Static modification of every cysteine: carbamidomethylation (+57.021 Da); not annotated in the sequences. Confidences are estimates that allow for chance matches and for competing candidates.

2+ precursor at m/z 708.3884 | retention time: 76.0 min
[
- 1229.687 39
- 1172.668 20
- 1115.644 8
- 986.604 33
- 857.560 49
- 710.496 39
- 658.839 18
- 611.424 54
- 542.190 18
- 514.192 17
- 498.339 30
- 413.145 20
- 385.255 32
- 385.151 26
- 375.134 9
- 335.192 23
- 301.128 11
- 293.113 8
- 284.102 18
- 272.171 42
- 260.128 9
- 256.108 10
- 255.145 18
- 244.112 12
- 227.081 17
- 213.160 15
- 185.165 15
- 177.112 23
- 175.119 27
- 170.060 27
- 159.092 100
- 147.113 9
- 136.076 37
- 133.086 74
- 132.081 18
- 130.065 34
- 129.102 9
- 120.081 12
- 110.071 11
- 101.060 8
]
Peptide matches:
#1 WGGEEFVLLLPR (50%)
#2 WGGEEFVLLIPR (50%)
I/L variants: identical fragment masses.
Fragment annotation, assuming the first:
[
- 1229.687 39 = y11+
- 1172.668 20 = y10+
- 1115.644 8 = y9+
- 986.604 33 = y8+
- 857.560 49 = y7+
- 710.496 39 = y6+
- 658.839 18 = unassigned
- 611.424 54 = y5+
- 542.190 18 = unassigned
- 514.192 17 = unassigned
- 498.339 30 = y4+
- 413.145 20 = unassigned
- 385.255 32 = y3+
- 385.151 26 = unassigned
- 375.134 9 = unassigned
- 335.192 23 = unassigned
- 301.128 11 = b3+
- 293.113 8 = unassigned
- 284.102 18 = unassigned
- 272.171 42 = y2+
- 260.128 9 = unassigned
- 256.108 10 = unassigned
- 255.145 18 = y2-NH3+
- 244.112 12 = unassigned
- 227.081 17 = unassigned
- 213.160 15 = int(VL)
- 185.165 15 = int(VL-CO)
- 177.112 23 = unassigned
- 175.119 27 = y1+
- 170.060 27 = unassigned
- 159.092 100 = Imm-W
- 147.113 9 = unassigned
- 136.076 37 = unassigned
- 133.086 74 = unassigned
- 132.081 18 = unassigned
- 130.065 34 = unassigned
- 129.102 9 = unassigned
- 120.081 12 = Imm-F
- 110.071 11 = unassigned
- 101.060 8 = unassigned
]

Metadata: Enzymatic digestion was performed using trypsin. Note that the data were acquired on Q Exactive HF with HCD fragmentation.